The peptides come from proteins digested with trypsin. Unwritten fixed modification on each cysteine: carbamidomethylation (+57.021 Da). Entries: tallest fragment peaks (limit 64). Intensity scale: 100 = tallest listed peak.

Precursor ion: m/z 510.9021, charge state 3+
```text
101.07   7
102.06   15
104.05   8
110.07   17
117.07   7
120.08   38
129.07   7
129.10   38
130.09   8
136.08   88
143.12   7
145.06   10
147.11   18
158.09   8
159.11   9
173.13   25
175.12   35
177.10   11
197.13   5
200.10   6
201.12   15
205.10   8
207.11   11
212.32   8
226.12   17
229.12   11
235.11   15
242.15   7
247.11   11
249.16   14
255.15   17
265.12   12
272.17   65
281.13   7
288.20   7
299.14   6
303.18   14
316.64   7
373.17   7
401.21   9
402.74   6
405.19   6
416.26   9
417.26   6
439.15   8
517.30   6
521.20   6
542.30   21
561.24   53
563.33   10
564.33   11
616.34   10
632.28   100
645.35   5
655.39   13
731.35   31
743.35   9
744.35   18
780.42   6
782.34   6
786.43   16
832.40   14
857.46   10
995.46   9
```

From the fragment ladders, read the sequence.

The 3+ precursor at m/z 510.9021 corresponds to a neutral mass of 1529.684 Da.

y series | from C-terminus | start H2O + H+ (19.018):
y1 175.12: +156.10 = R
y2 272.17: +97.05 = P
y3 401.21: +129.04 = E
y4 561.24: +160.03 = C(+57.02)
y5 632.28: +71.04 = A
y6 731.35: +99.07 = V
y7 832.40: +101.05 = T
y8 995.46: +163.06 = Y
Mass difference, last y ion to MH+: 535.23 = a stretch that the mass alone does not identify

The b ladder begins at 1.007 (a proton) and is read from the N-terminus:
b2 145.06: +144.05 = a gap that may be G + S (this step gives no order)
b4 373.17: +228.11 = a gap that may be D + L/I, or E + V, or M + P (this step gives no order)

Between the cleavages of b 373.17 and y 995.46, by the precursor mass: 163.07 = Y

Reading, N- to C-terminus: [144.05 Da][228.11 Da]YYTVACEPR (unresolved stretches are given as masses).

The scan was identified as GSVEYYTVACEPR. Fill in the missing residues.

144.05 = GS (calculated 144.053)
228.11 = VE (calculated 228.111)
The peptide's calculated mass is 1529.682 Da.

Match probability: 99%
Matched peaks: {"E immonium": 102.06, "a2": 117.07, "Y immonium": 136.08, "b2": 145.06, "y1-NH3": 158.09, "TV-CO internal": 173.13, "y1": 175.12, "TV internal": 201.12, "b3-H2O": 226.12, "VE internal": 229.12, "YT-H2O internal": 247.11, "y2-NH3": 255.15, "YT internal": 265.12, "y2": 272.17, "y4 2+": 281.13, "y5 2+": 316.64, "b4": 373.17, "y3": 401.21, "y4": 561.24, "y5": 632.28, "y6": 731.35, "b7-H2O": 782.34, "y7": 832.40, "y8": 995.46}